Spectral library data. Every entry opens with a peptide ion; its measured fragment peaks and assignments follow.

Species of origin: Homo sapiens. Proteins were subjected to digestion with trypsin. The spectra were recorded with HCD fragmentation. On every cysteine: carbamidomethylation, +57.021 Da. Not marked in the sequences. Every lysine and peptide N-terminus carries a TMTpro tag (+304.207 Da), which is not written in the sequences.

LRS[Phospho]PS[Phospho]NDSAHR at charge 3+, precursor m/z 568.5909
136.075 [15] | 156.076 [6]
157.108 [7] = y1-H2O | 158.092 [17] = y1-NH3
175.119 [100] = y1 | 181.108 [9]
209.103 [21] | 226.129 [8]
227.838 [19] | 227.846 [10]
230.170 [8] | 246.155 [8]
249.097 [8] | 287.703 [10] = b2^2
295.151 [12] = y2-NH3 | 296.135 [6] = int SAH
305.213 [9] = intact tag | 306.119 [18]
312.177 [6] = y2 | 313.161 [15]
317.221 [8] | 322.214 [20] = b3-H3PO4^2
324.130 [39] | 357.205 [9]
366.188 [19] = y3-NH3 | 371.202 [17] = b3^2
383.214 [38] = y3 | 386.168 [10]
388.287 [7] | 395.166 [17]
400.165 [7] | 404.281 [7]
418.298 [6] = b1 | 451.319 [8]
470.245 [34] = y4 | 497.601 [12]
503.272 [25] | 503.606 [83]
509.275 [24] | 509.609 [61]
528.791 [7] | 529.927 [6]
530.261 [10] | 534.240 [9]
535.930 [7] = precursor-H3PO4^3 | 536.265 [93]
540.830 [7] | 542.268 [20]
552.251 [31] | 562.349 [6]
585.272 [6] = y5 | 647.849 [7]
673.836 [8] | 674.337 [14]
676.341 [13] | 676.843 [20]
683.340 [7] | 685.346 [7]
685.850 [10] | 686.851 [11]
699.314 [6] = y6 | 742.439 [11]
781.356 [33] | 865.388 [28] = y8-H3PO4
Estimated confidence: 99%

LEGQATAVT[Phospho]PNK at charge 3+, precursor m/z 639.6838
143.118 [7] | 145.097 [8] = int AT-CO
153.102 [7] | 155.081 [14] = int AT-H2O
167.081 [7] | 173.092 [12] = int AT
181.097 [18] | 183.076 [6]
183.112 [12] | 186.087 [19] = int GQ
209.091 [6] | 212.103 [12] = int PN
227.842 [16] | 230.170 [15]
233.180 [6] | 254.149 [12]
295.140 [8] | 297.119 [6]
302.684 [7] | 305.213 [32] = intact tag
311.198 [12] | 323.134 [11]
323.197 [8] = y3-NH3^2 | 331.711 [52] = y3^2
366.714 [14] | 373.229 [46] = y4-H3PO4^2
387.227 [8] | 388.286 [25]
390.302 [13] = a1 | 402.232 [16]
418.297 [58] = b1 | 422.763 [29] = y5-H3PO4^2
434.745 [6] | 443.750 [42]
451.318 [60] = y1 | 452.755 [14]
458.282 [7] = y6-H3PO4^2 | 465.271 [12]
479.269 [12] | 547.339 [78] = b2
548.335 [21] = y2-NH3 | 565.361 [75] = y2
576.328 [6] | 604.360 [42] = b3
607.022 [32] = precursor-H3PO4^3 | 621.387 [20]
662.413 [100] = y3 | 672.347 [7]
704.424 [20] = a4 | 728.422 [6]
732.418 [92] = b4 | 745.450 [48] = y4-H3PO4
773.445 [11] | 775.460 [8] = a5
803.455 [58] = b5 | 844.518 [17] = y5-H3PO4
860.473 [7] | 886.492 [25] = b6-H2O
904.503 [44] = b6 | 915.554 [8] = y6-H3PO4
957.529 [16] = b7-H2O | 975.540 [40] = b7
1074.606 [13] = b8 | 1157.644 [23] = b9-H3PO4
Estimated confidence: 99%

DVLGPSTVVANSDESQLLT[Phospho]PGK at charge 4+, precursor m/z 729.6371
155.081 [8] = int GP | 167.081 [6]
171.113 [3] = int LG | 173.128 [3]
181.097 [5] | 197.128 [4]
199.071 [3] | 202.082 [5] = int NS
203.066 [4] = int SD | 216.097 [6] = int SQ
224.102 [11] | 227.838 [8]
227.846 [5] | 230.170 [6]
245.076 [4] = int DE | 250.118 [14]
268.129 [7] | 303.200 [28] = y3^2
305.213 [4] = intact tag | 307.140 [13]
316.700 [3] | 325.150 [4]
332.108 [5] = int SDE | 344.719 [18] = y4-H3PO4^2
388.287 [5] | 393.737 [9]
401.261 [7] = y5-H3PO4^2 | 420.240 [25] = b1
428.248 [6] | 446.150 [3] = int NSDE
451.318 [20] = y1 | 469.766 [21]
478.771 [18] | 491.314 [5] = a2
505.302 [4] | 508.340 [40] = y2
517.187 [4] | 519.308 [39] = b2
528.305 [18] | 565.346 [4] = y8-H3PO4^2
586.844 [4] | 604.396 [8] = a3
605.392 [85] = y3 | 632.392 [72] = b3
688.430 [32] = y4-H3PO4 | 689.412 [100] = b4
716.424 [7] | 768.395 [4] = y4-H2O
787.919 [5] = y12-H3PO4^2 | 801.513 [25] = y5-H3PO4
814.928 [3] | 823.437 [4] = y13-H3PO4^2
855.488 [8] = b6-H2O | 872.971 [4] = y14-H3PO4^2
873.501 [7] = b6 | 899.488 [3] = y5
914.596 [6] = y6-H3PO4 | 938.524 [4]
956.534 [26] = b7-H2O | 974.544 [12] = b7
1055.603 [4] = b8-H2O | 1073.613 [11] = b8
1172.682 [11] = b9 | 1243.719 [4] = b10
Estimated confidence: 99%

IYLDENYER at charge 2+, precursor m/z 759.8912
136.075 [78] = imm Y | 158.092 [16] = y1-NH3
167.081 [9] | 175.118 [85] = y1
226.082 [6] = int EN-H2O | 227.102 [7]
227.844 [15] | 230.170 [19]
233.180 [7] | 244.092 [10] = int EN
245.076 [11] = int DE | 249.159 [13] = int YL-CO
250.118 [6] | 269.124 [10]
277.154 [7] = int YL | 287.134 [9] = y2-NH3
304.160 [8] = y2 | 305.213 [34] = intact tag
323.224 [9] | 343.208 [12]
359.118 [6] = int DEN | 379.200 [6]
388.286 [9] | 390.302 [21] = a1
392.180 [10] = int YLD | 418.297 [40] = b1
450.197 [6] = y3-NH3 | 451.318 [12]
467.223 [10] = y3 | 475.318 [10]
533.299 [7] | 564.239 [15] = y4-NH3
565.756 [18] | 581.266 [37] = y4
581.360 [27] = b2 | 588.402 [10]
646.383 [8] | 692.296 [7] = y5-H2O
694.443 [16] = b3 | 710.307 [98] = y5
727.350 [33] | 727.685 [15]
808.307 [7] = y6-NH3 | 809.469 [38] = b4
825.334 [12] = y6 | 938.420 [11] = y7
938.512 [17] = b5 | 1052.556 [17] = b6
1101.480 [38] = y8 | 1214.566 [8]
1286.599 [8] | 1289.607 [13]
1340.608 [10] | 1341.610 [12]
1344.635 [7] | 1345.626 [9]
1346.628 [14] | 1356.636 [16]
1357.633 [74] | 1358.634 [93]
1361.643 [47] | 1362.646 [51]
1363.649 [83] | 1364.651 [100]
Estimated confidence: 99%

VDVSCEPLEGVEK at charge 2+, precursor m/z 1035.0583
120.080 [25] | 136.075 [37]
138.055 [28] | 155.081 [16]
167.081 [16] | 168.065 [21]
175.118 [38] | 181.096 [16]
185.055 [12] | 190.053 [20]
195.076 [13] | 197.128 [12]
199.071 [12] | 213.087 [19]
214.070 [12] | 217.082 [12]
227.102 [14] = int EP | 227.838 [56]
227.846 [41] | 230.170 [69]
232.176 [17] | 233.180 [33]
241.081 [22] | 245.076 [16]
291.108 [15] | 305.213 [74] = intact tag
323.224 [49] | 376.286 [23] = a1
388.287 [32] | 389.085 [17]
404.282 [58] = b1 | 451.318 [100] = y1
471.197 [13] | 519.308 [92] = b2
548.371 [15] | 569.174 [22]
580.361 [42] = y2 | 618.376 [45] = b3
679.427 [13] = y3 | 705.408 [34] = b4
736.450 [68] = y4 | 837.444 [15]
865.447 [22] | 865.486 [21] = y5
903.465 [14] | 937.436 [31]
966.491 [20] = a6 | 994.480 [80] = b6
1002.520 [12] | 1026.053 [21] = precursor-H2O^2
1075.629 [89] = y7 | 1204.606 [18] = b8
1333.658 [37] = b9 | 1364.699 [17] = y9
1390.677 [13] = b10 | 1451.730 [34] = y10
1489.751 [15] = b11 | 1550.804 [17] = y11
1618.790 [16] = b12 | 1665.822 [21] = y12
1906.977 [17] | 1907.968 [40]
1911.973 [22] | 1914.981 [39]
Estimated confidence: 99%